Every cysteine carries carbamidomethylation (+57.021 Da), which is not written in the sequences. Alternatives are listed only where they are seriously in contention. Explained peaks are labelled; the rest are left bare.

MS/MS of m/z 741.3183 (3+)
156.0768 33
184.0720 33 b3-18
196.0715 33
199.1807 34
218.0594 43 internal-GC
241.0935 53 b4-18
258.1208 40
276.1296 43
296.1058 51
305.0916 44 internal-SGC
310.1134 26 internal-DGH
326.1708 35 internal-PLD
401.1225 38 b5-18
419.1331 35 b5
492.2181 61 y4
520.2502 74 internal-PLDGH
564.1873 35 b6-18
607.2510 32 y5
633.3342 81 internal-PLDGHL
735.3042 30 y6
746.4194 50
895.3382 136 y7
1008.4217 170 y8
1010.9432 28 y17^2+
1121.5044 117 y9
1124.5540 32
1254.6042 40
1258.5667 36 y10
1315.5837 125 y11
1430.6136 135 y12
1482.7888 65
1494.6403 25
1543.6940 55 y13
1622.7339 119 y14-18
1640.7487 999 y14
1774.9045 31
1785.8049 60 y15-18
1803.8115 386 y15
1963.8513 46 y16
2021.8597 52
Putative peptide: GGSGCYPLDGHLLCQDCNAK 99%
Mods: only the fixed ones; Theoretical neutral mass: 2220.9351 Da; Intensity explained: 85%; Source protein: LIM zinc-binding domain-containing protein (NEMVEDRAFT_v1g110149, A7S9J0)

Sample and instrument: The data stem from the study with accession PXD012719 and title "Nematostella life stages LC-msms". Derived from Nematostella vectensis. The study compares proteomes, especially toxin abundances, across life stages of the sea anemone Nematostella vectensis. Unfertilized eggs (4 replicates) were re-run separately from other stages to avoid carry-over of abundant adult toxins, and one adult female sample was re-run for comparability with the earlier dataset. Protein cleavage by trypsin. The measurements were made on Q Exactive. The software merged each recognised isotope cluster into one peak at charge 1.